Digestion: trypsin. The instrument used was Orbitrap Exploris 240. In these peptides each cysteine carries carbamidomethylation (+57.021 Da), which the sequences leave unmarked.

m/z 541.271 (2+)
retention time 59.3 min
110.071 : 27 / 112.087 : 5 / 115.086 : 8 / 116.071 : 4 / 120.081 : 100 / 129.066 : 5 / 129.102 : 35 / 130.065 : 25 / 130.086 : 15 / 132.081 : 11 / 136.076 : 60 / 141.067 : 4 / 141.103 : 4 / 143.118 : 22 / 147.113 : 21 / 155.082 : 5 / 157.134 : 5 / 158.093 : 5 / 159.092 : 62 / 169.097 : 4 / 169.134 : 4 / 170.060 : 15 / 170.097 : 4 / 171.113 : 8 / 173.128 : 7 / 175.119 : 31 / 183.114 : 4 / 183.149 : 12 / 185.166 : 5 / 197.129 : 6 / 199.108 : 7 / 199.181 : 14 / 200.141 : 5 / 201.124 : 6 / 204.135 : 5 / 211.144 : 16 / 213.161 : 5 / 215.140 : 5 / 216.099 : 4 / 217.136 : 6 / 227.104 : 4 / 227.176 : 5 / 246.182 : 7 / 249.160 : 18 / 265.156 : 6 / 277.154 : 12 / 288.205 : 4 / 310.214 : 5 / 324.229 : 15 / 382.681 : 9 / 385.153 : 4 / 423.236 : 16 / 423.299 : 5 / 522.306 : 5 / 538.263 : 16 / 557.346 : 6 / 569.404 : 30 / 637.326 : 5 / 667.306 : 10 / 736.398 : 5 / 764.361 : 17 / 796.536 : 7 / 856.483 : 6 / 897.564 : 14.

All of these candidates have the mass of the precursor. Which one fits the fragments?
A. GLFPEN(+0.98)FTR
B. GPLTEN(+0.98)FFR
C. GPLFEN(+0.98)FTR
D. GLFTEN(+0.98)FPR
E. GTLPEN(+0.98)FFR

Candidate A. Matches (b and y ions) = 7 for A, 2 for B, 5 for C, 4 for D and 1 for E.

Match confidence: confident
Ions assigned: R-NH3 immonium = 112.087, F immonium = 120.081, a2 = 143.118, y1-NH3 = 158.093, b2 = 171.113, y1 = 175.119, y6++ = 382.681, y3 = 423.236, y4 = 538.263, y5 = 667.306, y6 = 764.361